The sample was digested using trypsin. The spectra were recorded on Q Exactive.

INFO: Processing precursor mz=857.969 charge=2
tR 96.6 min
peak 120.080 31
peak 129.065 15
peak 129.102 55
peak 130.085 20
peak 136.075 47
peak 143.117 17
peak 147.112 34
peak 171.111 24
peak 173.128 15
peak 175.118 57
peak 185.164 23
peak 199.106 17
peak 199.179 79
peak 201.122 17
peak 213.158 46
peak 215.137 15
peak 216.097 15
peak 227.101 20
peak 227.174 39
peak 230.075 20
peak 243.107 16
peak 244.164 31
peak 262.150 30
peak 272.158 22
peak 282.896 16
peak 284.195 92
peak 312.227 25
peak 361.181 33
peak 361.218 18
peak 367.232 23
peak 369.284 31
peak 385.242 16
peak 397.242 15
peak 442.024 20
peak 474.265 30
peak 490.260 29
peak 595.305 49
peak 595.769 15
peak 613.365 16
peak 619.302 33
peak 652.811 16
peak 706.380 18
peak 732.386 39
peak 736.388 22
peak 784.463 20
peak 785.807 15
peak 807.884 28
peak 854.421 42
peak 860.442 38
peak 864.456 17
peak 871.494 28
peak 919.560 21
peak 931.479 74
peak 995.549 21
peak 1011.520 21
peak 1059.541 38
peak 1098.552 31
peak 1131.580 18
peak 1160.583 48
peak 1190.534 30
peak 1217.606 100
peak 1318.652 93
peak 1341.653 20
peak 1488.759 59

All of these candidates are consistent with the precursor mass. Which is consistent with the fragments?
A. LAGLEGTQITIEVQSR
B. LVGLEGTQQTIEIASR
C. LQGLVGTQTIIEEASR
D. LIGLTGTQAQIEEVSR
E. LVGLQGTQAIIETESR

The answer is D.

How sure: near certain
What each peak is:
- int(IG-CO), 143.12
- int(IG), 171.11
- y1+, 175.12
- a2+, 199.18
- int(LT), 215.14
- b2+, 227.17
- y2+, 262.15
- int(GLT), 272.16
- b3+, 284.20
- y3+, 361.22
- int(IGLT), 385.24
- y4+, 490.26
- y5+, 619.30
- y6+, 732.39
- y7+, 860.44
- y8+, 931.48
- y9+, 1059.54
- y10+, 1160.58
- y11+, 1217.61
- y12+, 1318.65
- y14+, 1488.76